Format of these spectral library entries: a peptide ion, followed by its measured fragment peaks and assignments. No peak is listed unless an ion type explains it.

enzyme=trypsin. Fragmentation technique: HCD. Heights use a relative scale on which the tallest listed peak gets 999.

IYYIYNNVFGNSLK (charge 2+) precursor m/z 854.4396
120.080[137] <immonium F>, 129.102[206] <y1-H2O>, 136.075[567] <immonium Y>, 201.123[190] <int(SL)>, 249.159[846] <a2>
277.155[999] <b2>, 347.228[170] <y3>, 440.218[588] <b3>, 518.296[239] <y5>, 665.363[252] <y6>
992.508[377] <y9>, 1155.576[794] <y10>, 1268.661[314] <y11>, 1431.711[270] <y12>
Match confidence: 0.99

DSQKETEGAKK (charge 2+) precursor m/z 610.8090
101.070[205] <immonium Q>, 129.101[650] <y1-H2O>, 130.086[114] <y1-NH3>, 147.112[355] <y1>, 175.071[144] <a2>
403.266[258] <y4>, 501.265[229] <y9-NH3^2>, 553.295[376] <y10^2>, 588.258[179] <b5>, 601.803[552] <precursor-H2O^2>
602.299[999] <precursor-NH3^2>, 633.350[283] <y6>, 762.400[628] <y7>, 890.488[563] <y8>, 946.414[151] <b9>
Match confidence: 0.99

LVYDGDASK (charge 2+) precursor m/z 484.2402
84.080[215] <immonium K-NH3>, 86.096[433] <immonium L/I>, 129.102[558] <y1-H2O>, 130.086[134] <y1-NH3>, 136.075[270] <immonium Y>
147.112[324] <y1>, 185.164[999] <a2>, 213.159[281] <b2>, 234.144[112] <y2>, 305.182[80] <y3>
477.232[245] <y5>, 592.258[226] <y6>, 755.319[960] <y7>, 854.394[135] <y8>
Match confidence: 0.99

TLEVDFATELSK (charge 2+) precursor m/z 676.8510
120.080[105] <immonium F>, 129.102[102] <y1-H2O>, 147.113[80] <y1>, 187.144[999] <a2>, 197.129[69] <b2-H2O>
201.123[244] <int(LS)>, 215.138[547] <b2>, 216.138[60] <y2-H2O>, 229.117[167] <int(EV)>, 234.144[82] <y2>
344.182[210] <b3>, 347.230[89] <y3>, 577.314[103] <y5>, 648.359[139] <y6>, 795.424[210] <y7>
910.452[371] <y8>, 1009.517[359] <y9>, 1120.537[76] <y10-H2O>, 1138.559[406] <y10>
Match confidence: 0.99